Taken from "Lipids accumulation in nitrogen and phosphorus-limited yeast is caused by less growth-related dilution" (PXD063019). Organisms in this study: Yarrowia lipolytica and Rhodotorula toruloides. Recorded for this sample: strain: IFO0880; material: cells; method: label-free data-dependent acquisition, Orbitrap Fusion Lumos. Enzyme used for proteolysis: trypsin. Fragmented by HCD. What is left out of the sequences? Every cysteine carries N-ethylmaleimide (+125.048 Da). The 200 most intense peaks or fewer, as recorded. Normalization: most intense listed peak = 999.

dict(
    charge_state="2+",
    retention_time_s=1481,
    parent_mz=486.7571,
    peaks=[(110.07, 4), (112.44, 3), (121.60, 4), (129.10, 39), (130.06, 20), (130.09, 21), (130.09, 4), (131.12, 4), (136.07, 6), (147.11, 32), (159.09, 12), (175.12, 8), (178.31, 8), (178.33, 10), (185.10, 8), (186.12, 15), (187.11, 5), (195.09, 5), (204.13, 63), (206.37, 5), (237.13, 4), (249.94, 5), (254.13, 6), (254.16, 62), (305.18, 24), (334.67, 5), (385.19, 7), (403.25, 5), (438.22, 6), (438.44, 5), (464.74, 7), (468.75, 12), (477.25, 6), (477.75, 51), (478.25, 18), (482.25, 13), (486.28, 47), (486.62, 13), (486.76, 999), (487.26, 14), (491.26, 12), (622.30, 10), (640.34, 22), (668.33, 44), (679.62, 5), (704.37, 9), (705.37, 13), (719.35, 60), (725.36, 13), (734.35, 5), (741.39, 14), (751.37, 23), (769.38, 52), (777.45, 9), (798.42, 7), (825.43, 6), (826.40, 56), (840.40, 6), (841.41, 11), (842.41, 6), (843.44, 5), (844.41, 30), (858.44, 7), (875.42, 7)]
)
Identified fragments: 147.11 -> y1+ | 204.13 -> y2+ | 305.18 -> y3+ | 491.26 -> y4+ | 622.30 -> y5+ | 719.35 -> y6+ | 254.16 -> b2+ | 482.25 -> b4+ | 668.33 -> b5+ | 334.67 -> b5++ | 769.38 -> b6+ | 385.19 -> b6++ | 826.40 -> b7+ | 129.10 -> y1-H2O+ | 130.09 -> y1-NH3+ | 186.12 -> y2-H2O+ | 187.11 -> y2-NH3+ | 858.44 -> y7-NH3+ | 237.13 -> b2-NH3+ | 751.37 -> b6-H2O+ | 640.34 -> a5+ | 741.39 -> a6+ | 477.75 -> parent-H2O++ | 478.25 -> parent-NH3++ | 486.76 -> parent++ | 159.09 -> imm W | 487.26 -> parent++ M+1
Peptide candidates:
1. PRPMWTGK: very strong, 99%
Modified residues: none; Monoisotopic mass: 971.5011 Da; Matched intensity: 84%; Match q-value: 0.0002; Observed mass: 971.500 Da; Order not fixed by the main ion series: P1-R2